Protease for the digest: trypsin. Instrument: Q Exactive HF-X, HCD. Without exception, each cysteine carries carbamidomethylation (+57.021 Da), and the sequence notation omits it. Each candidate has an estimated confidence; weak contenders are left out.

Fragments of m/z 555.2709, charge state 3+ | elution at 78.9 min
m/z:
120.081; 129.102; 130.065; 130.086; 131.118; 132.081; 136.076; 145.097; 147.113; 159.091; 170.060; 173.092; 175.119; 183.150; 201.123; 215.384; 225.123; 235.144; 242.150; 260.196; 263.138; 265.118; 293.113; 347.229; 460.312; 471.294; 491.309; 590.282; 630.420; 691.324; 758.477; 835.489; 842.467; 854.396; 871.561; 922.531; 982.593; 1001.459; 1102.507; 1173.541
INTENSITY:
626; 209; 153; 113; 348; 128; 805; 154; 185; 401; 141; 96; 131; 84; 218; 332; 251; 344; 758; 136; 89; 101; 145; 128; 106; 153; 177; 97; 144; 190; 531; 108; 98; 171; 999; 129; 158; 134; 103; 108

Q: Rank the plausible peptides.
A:
#1 VYEVATFYTMFHR (very high)

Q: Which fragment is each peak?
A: imm F 120.081, imm Y 136.076, y1 175.119, a2 235.144, b2 263.138, y4 590.282, y5 691.324, y6 854.396, y7 1001.459, y8 1102.507, y9 1173.541

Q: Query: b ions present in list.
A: b2.